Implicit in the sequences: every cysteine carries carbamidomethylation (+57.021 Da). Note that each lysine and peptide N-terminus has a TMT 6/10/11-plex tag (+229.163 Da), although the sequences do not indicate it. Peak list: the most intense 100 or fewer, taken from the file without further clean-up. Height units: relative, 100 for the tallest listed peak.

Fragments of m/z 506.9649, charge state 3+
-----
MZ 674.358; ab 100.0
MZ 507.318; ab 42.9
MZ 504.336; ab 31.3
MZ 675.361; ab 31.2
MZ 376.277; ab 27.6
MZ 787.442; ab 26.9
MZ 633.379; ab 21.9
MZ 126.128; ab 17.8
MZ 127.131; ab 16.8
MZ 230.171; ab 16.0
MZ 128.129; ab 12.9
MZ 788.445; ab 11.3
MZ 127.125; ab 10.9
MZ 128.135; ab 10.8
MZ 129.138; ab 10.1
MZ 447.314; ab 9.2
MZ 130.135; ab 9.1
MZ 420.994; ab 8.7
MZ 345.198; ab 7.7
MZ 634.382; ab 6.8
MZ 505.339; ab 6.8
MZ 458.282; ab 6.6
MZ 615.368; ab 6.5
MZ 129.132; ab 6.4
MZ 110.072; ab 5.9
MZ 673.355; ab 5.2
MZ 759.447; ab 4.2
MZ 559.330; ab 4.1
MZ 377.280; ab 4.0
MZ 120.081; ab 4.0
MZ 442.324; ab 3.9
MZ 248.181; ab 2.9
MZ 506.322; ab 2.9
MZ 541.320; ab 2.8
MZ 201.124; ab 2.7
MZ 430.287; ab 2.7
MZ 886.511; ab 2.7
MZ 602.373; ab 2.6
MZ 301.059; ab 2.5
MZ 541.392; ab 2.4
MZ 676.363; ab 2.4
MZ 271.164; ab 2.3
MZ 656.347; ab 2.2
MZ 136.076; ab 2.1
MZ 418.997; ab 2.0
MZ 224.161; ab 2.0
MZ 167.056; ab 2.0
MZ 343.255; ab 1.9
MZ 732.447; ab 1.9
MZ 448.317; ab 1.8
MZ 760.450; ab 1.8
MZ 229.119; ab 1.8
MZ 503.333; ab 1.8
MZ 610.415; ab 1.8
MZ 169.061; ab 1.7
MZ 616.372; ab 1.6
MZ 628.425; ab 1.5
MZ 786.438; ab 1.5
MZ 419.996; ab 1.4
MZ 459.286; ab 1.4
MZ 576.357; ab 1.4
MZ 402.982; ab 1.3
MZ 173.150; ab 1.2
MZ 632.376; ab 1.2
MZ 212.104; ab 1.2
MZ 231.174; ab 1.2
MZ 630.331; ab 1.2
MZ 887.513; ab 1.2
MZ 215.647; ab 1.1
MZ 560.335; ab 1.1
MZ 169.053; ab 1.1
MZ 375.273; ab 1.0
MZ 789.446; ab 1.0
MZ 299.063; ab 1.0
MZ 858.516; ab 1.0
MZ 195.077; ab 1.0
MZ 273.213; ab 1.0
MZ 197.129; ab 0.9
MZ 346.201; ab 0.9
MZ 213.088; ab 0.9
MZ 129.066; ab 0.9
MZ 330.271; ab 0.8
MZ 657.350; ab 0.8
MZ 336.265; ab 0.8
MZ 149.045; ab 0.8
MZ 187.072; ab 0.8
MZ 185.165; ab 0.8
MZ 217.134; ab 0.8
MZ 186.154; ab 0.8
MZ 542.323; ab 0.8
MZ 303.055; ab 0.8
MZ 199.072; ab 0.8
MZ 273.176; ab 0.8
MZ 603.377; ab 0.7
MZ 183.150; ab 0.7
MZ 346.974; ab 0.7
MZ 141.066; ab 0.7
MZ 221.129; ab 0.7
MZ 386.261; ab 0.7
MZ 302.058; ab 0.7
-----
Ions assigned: 376.28 y1, 447.31 y2, 224.16 y2 2+, 504.34 y3, 633.38 y4, 732.45 y5, 345.20 b1, 458.28 b2, 559.33 b3, 674.36 b4, 787.44 b5, 886.51 b6, 215.65 y2-NH3 2+, 615.37 y4-H2O, 541.32 b3-H2O, 656.35 b4-H2O, 430.29 a2, 759.45 a5, 858.52 a6, 129.07 internal GA, 169.06 internal EG-H2O, 187.07 internal EG, 201.12 internal DL-CO, 229.12 internal DL, 230.17 whole tag, 126.13 reporter ion, 127.13 reporter ion, 127.13 reporter ion, 128.13 reporter ion, 128.14 reporter ion, 129.13 reporter ion, 129.14 reporter ion, 130.14 reporter ion, 231.17 whole tag iso1, 346.20 b1 iso1, 377.28 y1 iso1, 448.32 y2 iso1, 459.29 b2 iso1, 505.34 y3 iso1, 542.32 b3-H2O iso1, 560.34 b3 iso1, 616.37 y4-H2O iso1, 634.38 y4 iso1, 657.35 b4-H2O iso1, 675.36 b4 iso1, 676.36 b4 iso2, 760.45 a5 iso1, 788.45 b5 iso1, 789.45 b5 iso2, 887.51 b6 iso1
Plausible peptides: {"N[Deamidated]ITDLVEGAK": "99%"}
Molecular formula: C61[13C]8H117N13[15N]2O22; Share of listed intensity explained: 78%; Bonds covered: 9 of 9; Protein: Choline transporter-like protein 2 (Slc44a2, Q8BY89); Species: Mus musculus

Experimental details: Sample from Mus musculus. Islet proteins digested, TMT labeled, sequential TiO2 enrichment of phosphopeptides and formerly sialylated N-linked glycopeptides; LC-MS/MS on Orbitrap Fusion Lumos and Q Exactive HF.